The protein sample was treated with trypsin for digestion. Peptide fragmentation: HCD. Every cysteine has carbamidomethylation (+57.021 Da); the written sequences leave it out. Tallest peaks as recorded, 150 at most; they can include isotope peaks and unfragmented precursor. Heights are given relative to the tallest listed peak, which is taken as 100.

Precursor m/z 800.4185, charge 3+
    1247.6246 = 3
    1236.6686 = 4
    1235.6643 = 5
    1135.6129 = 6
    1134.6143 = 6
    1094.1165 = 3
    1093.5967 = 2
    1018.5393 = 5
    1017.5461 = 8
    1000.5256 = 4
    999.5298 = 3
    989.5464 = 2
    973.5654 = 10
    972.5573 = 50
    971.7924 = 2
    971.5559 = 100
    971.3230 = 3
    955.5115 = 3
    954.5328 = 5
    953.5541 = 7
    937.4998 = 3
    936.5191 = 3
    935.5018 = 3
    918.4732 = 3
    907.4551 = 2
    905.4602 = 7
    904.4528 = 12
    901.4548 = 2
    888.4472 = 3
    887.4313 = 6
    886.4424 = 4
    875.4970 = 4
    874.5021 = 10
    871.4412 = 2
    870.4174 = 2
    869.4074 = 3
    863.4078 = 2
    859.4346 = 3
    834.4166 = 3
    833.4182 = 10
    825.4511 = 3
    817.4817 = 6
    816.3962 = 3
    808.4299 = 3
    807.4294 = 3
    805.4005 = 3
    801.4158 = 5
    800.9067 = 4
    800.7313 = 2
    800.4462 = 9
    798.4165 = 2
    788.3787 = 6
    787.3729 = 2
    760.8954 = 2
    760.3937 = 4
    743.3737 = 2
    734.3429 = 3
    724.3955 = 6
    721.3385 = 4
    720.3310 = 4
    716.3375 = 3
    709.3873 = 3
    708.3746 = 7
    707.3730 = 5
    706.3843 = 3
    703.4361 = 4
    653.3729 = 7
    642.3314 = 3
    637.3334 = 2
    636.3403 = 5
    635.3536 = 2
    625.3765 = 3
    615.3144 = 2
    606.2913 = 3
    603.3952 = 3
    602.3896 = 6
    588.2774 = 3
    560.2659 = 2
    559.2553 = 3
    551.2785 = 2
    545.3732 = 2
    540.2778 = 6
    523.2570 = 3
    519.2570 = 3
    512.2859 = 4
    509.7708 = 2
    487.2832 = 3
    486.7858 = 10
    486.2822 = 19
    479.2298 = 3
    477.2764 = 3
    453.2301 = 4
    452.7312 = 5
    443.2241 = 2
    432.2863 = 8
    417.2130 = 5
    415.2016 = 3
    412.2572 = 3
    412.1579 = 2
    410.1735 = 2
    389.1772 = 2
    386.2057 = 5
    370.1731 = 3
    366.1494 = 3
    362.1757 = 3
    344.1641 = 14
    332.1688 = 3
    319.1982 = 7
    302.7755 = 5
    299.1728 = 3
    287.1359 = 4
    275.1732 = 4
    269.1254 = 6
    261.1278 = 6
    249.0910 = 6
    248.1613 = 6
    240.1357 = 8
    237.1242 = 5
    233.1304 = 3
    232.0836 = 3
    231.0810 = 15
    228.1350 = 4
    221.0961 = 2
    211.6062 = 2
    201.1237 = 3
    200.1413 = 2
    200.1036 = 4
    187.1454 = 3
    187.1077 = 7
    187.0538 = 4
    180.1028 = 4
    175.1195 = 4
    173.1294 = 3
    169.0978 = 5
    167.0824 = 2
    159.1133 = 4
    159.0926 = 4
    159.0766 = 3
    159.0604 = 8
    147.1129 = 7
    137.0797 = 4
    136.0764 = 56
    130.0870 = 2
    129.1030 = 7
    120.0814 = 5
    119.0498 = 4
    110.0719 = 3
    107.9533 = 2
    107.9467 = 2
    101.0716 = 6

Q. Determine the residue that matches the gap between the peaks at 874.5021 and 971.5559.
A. Gap 97.0538: proline (P), residue mass 97.0528.

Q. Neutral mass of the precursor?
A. 2398.234 Da [(m/z − 1.00728) × 3].

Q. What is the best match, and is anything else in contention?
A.
- VSAQGYNLALM[+15.9949]TYPGNTGLLATK (high, 99%)

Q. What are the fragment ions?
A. 147.11 y1 +K | 248.16 y2 +T | 319.20 y3 +A | 432.29 y4 +L | 545.37 y5 +L | 602.39 y6 +G | 703.44 y7 +T | 817.48 y8 +N | 874.50 y9 +G | 971.56 y10 +P | 486.28 y10 2+ | 1134.61 y11 +Y | 1235.66 y12 +T | 187.11 b2 +VS | 386.21 b4 +AQ | 443.22 b5 +G | 606.29 b6 +Y | 720.33 b7 +N | 833.42 b8 +L | 904.45 b9 +A | 1017.55 b10 +L | 129.10 y1-H2O | 130.09 y1-NH3 | 953.55 y10-H2O | 954.53 y10-NH3 | 477.28 y10-H2O 2+ | 169.10 b2-H2O | 240.14 b3-H2O | 588.28 b6-H2O | 816.40 b8-NH3 | 886.44 b9-H2O | 887.43 b9-NH3 | 999.53 b10-H2O | 1000.53 b10-NH3 | 1247.62 b12-H2O | 159.11 a2 | 989.55 a10 | 159.08 int. SA | 200.10 int. AQ | 200.14 int. NL-CO | 221.10 int. M[+15.9949]T-CO | 228.14 int. NL | 231.08 int. M[+15.9949]T-H2O | 233.13 int. LM[+15.9949]-CO | 249.09 int. M[+15.9949]T | 261.13 int. LM[+15.9949] | 269.13 int. PGN | 287.14 int. SAQ | 299.17 int. NLA | 344.16 int. LM[+15.9949]T-H2O | 362.18 int. LM[+15.9949]T | 370.17 int. PGNT | 412.16 int. M[+15.9949]TY | 412.26 int. NLAL | 540.28 int. PGNTGL | 101.07 immonium Q | 136.08 immonium Y | 137.08 immonium Y iso1 | 232.08 int. M[+15.9949]T-H2O iso1 | 486.79 y10 2+ iso1 | 487.28 y10 2+ iso2 | 603.40 y6 iso1 | 721.34 b7 iso1 | 834.42 b8 iso1 | 905.46 b9 iso1 | 972.56 y10 iso1 | 973.57 y10 iso2 | 1135.61 y11 iso1 | 1236.67 y12 iso1

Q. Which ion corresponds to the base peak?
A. The peak at m/z 971.5559 belongs to y10, i.e. the last 10 residues (PGNTGLLATK), charge 1+.

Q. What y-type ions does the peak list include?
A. y1, y2, y3, y4, y5, y6, y7, y8, y9, y10, y11 and y12.

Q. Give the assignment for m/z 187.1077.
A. The peak at m/z 187.1077 is b2: the first 2 residues (VS), charge 1+.